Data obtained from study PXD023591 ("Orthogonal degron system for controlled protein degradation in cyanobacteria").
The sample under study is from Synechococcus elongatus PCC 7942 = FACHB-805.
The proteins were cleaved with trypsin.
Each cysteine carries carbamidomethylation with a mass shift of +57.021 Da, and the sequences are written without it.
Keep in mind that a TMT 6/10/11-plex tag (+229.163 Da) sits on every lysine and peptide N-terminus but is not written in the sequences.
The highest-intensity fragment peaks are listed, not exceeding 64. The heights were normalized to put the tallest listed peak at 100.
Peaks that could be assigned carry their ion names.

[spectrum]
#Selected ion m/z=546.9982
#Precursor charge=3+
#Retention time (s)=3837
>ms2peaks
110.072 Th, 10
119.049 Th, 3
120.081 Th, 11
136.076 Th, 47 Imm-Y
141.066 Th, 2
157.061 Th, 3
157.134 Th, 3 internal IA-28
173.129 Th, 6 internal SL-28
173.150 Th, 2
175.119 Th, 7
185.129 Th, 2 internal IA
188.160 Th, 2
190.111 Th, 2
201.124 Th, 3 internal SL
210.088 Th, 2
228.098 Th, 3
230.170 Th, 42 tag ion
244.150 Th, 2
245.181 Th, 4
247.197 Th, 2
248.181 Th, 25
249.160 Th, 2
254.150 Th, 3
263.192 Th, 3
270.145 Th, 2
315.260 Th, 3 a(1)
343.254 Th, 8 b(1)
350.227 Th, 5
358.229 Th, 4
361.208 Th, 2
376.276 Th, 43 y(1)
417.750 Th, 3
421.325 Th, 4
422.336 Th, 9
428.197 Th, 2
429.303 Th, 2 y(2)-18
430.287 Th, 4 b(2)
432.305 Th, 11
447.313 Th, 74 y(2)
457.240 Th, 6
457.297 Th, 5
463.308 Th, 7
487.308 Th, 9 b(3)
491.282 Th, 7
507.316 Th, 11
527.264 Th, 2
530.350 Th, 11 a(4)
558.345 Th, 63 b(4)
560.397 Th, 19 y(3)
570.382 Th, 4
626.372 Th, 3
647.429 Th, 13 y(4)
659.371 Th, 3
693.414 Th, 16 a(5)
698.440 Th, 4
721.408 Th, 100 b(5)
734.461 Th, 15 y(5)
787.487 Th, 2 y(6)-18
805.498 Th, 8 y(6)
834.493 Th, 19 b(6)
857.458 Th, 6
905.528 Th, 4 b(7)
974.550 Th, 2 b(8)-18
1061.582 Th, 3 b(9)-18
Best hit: ISGAYIASSLAK, 0.99
Mods: only the fixed ones
Elemental formula: C69[13C]8H129N15[15N]2O21
Matched intensity: 74%
Bond coverage: 11 of 11
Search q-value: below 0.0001
From protein: Branched-chain-amino-acid aminotransferase (ilvE, Q31PG0)
Protein positions: 157-168
Taxon: Synechococcus elongatus